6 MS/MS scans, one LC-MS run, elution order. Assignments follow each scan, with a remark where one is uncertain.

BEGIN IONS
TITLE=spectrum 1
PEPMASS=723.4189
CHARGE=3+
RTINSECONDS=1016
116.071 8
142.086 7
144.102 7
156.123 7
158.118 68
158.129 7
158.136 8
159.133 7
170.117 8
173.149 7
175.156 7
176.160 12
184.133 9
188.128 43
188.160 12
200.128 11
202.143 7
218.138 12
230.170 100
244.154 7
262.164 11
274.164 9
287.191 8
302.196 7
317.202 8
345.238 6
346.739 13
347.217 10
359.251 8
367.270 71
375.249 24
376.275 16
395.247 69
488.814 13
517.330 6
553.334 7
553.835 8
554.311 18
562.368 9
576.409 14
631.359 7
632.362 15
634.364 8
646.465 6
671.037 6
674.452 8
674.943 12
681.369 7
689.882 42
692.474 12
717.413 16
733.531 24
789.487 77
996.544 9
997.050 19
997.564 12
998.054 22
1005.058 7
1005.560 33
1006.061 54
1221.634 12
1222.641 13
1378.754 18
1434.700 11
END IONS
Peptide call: [TMT6plex]-SK[TMT6plex]N[Deamidated]GSEEQDK[TMT6plex]K[TMT6plex] picked at isotope +1 (prob. 90%)
Mods: a TMT 6/10/11-plex tag on the N-terminus, a TMT 6/10/11-plex tag on K2, deamidation on N3, a TMT 6/10/11-plex tag on K10 and a TMT 6/10/11-plex tag on K11 | Organism: Mus musculus
Identified fragments: 230.170 (cleaved tag), 317.202 (b1), 359.251 (y1-NH3), 367.270 (y2^2+), 376.275 (y1), 395.247 (b3^2+), 488.814 (y4^2+), 553.334 (y5^2+), 553.835 (y5^2+ isotope), 646.465 (a2), 681.369 (y8-NH3^2+), 689.882 (y8^2+), 717.413 (precursor-NH3^3+), 733.531 (y2), 789.487 (b3), 1378.754 (y8), 1434.700 (b9)

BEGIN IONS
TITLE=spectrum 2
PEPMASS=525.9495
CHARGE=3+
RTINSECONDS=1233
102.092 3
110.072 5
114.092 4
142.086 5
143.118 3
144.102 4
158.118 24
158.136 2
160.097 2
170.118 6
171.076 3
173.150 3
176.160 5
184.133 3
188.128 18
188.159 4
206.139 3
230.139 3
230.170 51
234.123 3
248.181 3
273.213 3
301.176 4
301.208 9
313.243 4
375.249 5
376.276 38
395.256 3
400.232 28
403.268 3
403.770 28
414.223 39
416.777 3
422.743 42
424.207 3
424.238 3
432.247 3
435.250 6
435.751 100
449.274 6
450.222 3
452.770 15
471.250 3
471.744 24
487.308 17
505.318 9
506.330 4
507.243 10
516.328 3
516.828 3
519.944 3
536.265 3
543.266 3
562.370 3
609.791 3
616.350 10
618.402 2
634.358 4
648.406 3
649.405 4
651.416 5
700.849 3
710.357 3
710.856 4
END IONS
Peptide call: [TMT6plex]-AMK[TMT6plex]DEEK[TMT6plex], carrying a calcium ion in place of two protons (+37.947 Da) at an undetermined site (prob. 90%)
Identified fragments: 230.170 (cleaved tag), 273.213 (a1), 301.208 (b1), 376.276 (y1), 395.256 (b3^2+), 432.247 (b2), 452.770 (b4^2+), 487.308 (y2-H2O), 505.318 (y2), 519.944 (precursor-H2O^3+), 536.265 (b5^2+)

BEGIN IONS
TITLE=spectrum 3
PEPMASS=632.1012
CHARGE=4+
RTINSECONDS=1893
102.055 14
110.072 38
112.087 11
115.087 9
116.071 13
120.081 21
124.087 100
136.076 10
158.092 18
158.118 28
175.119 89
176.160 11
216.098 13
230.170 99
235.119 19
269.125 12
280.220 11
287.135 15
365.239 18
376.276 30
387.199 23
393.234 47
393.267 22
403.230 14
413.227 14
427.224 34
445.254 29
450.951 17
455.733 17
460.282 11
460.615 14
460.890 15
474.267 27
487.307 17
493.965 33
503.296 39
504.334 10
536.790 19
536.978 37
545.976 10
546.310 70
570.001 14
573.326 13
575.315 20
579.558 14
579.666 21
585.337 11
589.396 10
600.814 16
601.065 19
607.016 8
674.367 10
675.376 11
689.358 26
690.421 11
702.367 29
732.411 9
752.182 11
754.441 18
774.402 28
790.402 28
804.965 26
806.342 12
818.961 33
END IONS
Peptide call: [TMT6plex]-K[TMT6plex]K[TMT6plex]SEW[Dioxidation]EEVTNTAVER (prob. 85%)
Mods: a TMT 6/10/11-plex tag on the N-terminus, a TMT 6/10/11-plex tag on K1, a TMT 6/10/11-plex tag on K2 and dioxidation on W5 | Precursor error: +0.6 ppm | Organism: Mus musculus
Identified fragments: 102.055 (Imm-E), 112.087 (Imm-R-NH3), 158.092 (y1-NH3), 175.119 (y1), 230.170 (cleaved tag), 287.135 (y2-NH3), 403.230 (y3), 460.282 (b5^3+), 460.615 (b5^3+ isotope), 474.267 (y4), 503.296 (b6^3+), 546.310 (b7^3+), 575.315 (y5), 689.358 (y6), 754.441 (b6^2+), 790.402 (y7), 818.961 (b7^2+)

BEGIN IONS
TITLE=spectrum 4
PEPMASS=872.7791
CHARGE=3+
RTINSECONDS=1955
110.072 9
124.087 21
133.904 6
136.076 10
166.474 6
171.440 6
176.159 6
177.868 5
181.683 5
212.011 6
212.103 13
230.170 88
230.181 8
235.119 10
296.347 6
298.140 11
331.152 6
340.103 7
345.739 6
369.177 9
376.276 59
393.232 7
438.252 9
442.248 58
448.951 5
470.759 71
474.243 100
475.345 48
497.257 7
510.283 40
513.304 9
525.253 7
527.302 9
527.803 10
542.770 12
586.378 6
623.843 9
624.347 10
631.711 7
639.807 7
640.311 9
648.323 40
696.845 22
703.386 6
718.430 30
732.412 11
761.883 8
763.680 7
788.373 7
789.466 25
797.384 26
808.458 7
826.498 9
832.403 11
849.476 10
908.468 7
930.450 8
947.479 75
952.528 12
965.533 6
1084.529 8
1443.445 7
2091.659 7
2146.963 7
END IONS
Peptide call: [TMT6plex]-GPYREDHPNPAEAYANEVK[TMT6plex] picked at isotope +1 (prob. 99%)
Mods: a TMT 6/10/11-plex tag on the N-terminus and a TMT 6/10/11-plex tag on K19 | Organism: Mus musculus
Identified fragments: 110.072 (Imm-H), 136.076 (Imm-Y), 212.103 (int(PN)), 230.170 (cleaved tag), 235.119 (int(HP)), 298.140 (int(PAE)), 369.177 (int(PAEA)), 376.276 (y1), 474.243 (b6^2+), 475.345 (y2), 542.770 (b7^2+), 586.378 (y3-H2O), 639.807 (b9-NH3^2+), 640.311 (b9-NH3^2+ isotope), 648.323 (b9^2+), 696.845 (b10^2+), 718.430 (y4), 788.373 (b12-NH3^2+), 789.466 (y5), 832.403 (b13^2+), 930.450 (b6-NH3), 947.479 (b6), 952.528 (y6), 1084.529 (b7)

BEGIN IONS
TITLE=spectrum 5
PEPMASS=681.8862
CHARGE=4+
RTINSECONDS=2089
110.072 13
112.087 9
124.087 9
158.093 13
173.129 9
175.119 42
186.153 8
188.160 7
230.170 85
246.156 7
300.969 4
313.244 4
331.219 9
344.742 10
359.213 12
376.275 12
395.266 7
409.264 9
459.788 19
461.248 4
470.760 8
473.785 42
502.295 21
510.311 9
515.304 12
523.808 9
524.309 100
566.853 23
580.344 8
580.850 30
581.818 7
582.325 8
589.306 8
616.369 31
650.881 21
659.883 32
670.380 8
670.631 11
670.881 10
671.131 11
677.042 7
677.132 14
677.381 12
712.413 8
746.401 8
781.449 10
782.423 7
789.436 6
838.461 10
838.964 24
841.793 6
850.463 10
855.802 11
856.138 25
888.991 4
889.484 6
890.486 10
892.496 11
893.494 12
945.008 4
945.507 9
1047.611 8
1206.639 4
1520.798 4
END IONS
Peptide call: [TMT6plex]-EK[TMT6plex]TETLASLEDTK[TMT6plex]QTNAR picked at isotope +2 (prob. 99%)
Mods: a TMT 6/10/11-plex tag on the N-terminus, a TMT 6/10/11-plex tag on K2 and a TMT 6/10/11-plex tag on K13 | Organism: Mus musculus
Identified fragments: 112.087 (Imm-R-NH3), 158.093 (y1-NH3), 175.119 (y1), 230.170 (cleaved tag), 246.156 (y2), 331.219 (a1), 359.213 (b1), 409.264 (b3^2+), 461.248 (y4), 473.785 (b4^2+), 515.304 (b5-H2O^2+), 524.309 (b5^2+), 580.850 (b6^2+), 581.818 (y8^2+), 582.325 (y8^2+ isotope), 589.306 (y5), 616.369 (b7^2+), 650.881 (b8-H2O^2+), 659.883 (b8^2+), 677.132 (precursor-NH3^4+), 677.381 (precursor-NH3^4+ isotope), 746.401 (y11^2+), 838.461 (b11^2+), 838.964 (b11^2+ isotope), 888.991 (b12^2+), 1047.611 (b5)

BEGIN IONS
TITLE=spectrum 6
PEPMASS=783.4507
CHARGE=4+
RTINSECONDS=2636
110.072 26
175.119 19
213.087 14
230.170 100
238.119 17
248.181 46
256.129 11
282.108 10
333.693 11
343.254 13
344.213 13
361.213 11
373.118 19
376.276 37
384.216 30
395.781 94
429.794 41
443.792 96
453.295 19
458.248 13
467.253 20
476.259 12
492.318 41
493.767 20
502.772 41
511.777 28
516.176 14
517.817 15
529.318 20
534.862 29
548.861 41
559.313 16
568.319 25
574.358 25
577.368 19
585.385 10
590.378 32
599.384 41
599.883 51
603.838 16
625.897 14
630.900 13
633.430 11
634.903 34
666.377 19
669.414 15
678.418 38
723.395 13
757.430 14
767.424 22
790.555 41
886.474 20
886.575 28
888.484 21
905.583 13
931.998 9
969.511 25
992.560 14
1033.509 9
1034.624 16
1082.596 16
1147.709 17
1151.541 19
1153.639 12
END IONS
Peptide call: [TMT6plex]-LK[TMT6plex]GEPLTASPDC[Carbamidomethyl]E[Methyl]IIEDGK[TMT6plex]K[TMT6plex] (prob. 70%) / [TMT6plex]-LK[TMT6plex]GEPLTASPD[Methyl]C[Carbamidomethyl]EIIEDGK[TMT6plex]K[TMT6plex] (prob. 15%)
Organism: Mus musculus
Identified fragments, assuming the first: 213.087 (int(PD)), 230.170 (cleaved tag), 238.119 (int(ASP-H2O)), 256.129 (int(ASP)), 343.254 (b1), 373.118 (int(PDC[Carbamidomethyl])), 376.276 (y1), 395.781 (y3^2+), 443.792 (b4^2+), 453.295 (y4^2+), 492.318 (b5^2+), 516.176 (int(PDC[Carbamidomethyl]E[Methyl])), 517.817 (y5^2+), 548.861 (b6^2+), 574.358 (y6^2+), 590.378 (b7-H2O^2+), 599.384 (b7^2+), 599.883 (b7^2+ isotope), 625.897 (b8-H2O^2+), 630.900 (y7^2+), 634.903 (b8^2+), 669.414 (b9-H2O^2+), 678.418 (b9^2+), 790.555 (y3), 886.575 (b4), 888.484 (y11^2+), 905.583 (y4), 931.998 (y12^2+), 1034.624 (y5), 1147.709 (y6)

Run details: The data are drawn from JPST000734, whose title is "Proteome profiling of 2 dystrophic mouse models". The sample was taken from Mus musculus. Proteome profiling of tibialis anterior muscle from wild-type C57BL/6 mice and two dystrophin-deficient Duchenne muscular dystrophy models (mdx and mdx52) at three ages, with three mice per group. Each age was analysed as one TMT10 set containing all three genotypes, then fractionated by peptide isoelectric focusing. Experimental condition: strain: C57BL/6 background; material: tibialis anterior muscle; health: mixed: healthy and Duchenne muscular dystrophy models; multiplexed genotypes: wild type, mdx, mdx52 (3 mice each); fraction: IEF fraction 71. Protein cleavage by trypsin. Which instrument and fragmentation? Q Exactive and HCD.